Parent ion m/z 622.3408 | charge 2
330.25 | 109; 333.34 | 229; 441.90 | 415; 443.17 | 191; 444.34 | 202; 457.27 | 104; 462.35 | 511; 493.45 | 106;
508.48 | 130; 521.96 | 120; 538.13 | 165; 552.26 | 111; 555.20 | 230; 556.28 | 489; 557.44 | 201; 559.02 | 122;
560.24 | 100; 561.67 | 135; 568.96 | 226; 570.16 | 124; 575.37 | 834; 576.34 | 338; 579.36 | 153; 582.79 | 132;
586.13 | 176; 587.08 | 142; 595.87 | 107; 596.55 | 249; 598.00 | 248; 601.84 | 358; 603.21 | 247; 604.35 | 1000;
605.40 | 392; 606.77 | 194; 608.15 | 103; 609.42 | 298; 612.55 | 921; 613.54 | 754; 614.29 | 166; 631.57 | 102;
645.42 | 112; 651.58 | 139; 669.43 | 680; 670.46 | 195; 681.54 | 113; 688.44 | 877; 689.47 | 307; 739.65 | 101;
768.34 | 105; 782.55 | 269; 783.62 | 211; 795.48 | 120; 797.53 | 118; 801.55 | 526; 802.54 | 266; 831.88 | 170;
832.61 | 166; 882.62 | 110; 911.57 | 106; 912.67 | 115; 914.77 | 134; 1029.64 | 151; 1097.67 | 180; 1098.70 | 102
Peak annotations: 333.34: y2 +E[+57.0215]K; 462.35: y3 +E; 575.37: y4 +I; 688.44: y5 +I; 801.55: y6 +L; 914.77: y7 +L; 1029.64: y8 +D; 330.25: b3 +VDD; 443.17: b4 +L; 556.28: b5 +L; 669.43: b6 +I; 782.55: b7 +I; 911.57: b8 +E; 1097.67: b9 +E[+57.0215]; 557.44: b5 isotope; 576.34: y4 isotope; 689.47: y5 isotope; 802.54: y6 isotope; 1098.70: b9 isotope
Matches:
#1 VDDLLIIEE[+57.0215]K (confidence 85%)
Modified residues: carbamidomethylation on E9
Chemical formula: C55H94N12O20
Precursor error: -3.0 ppm
Share of listed intensity explained: 40%
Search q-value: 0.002
Protein match: Cytoplasmic dynein 1 heavy chain 1 (Dync1h1, Q9JHU4)
Location: 845-854
Observed mass: 1242.667 Da

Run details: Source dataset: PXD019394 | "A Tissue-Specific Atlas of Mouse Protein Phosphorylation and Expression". The sample was obtained from Mus musculus. Sample conditions: run type: fraction series; material: brain; extract: whole proteome, in-gel tryptic digest; fraction: 1. Enzyme: trypsin. For these measurements the instrument was LTQ Orbitrap and fragmentation was done by CID. Fragments were measured at unit resolution, so match them within 0.5 m/z.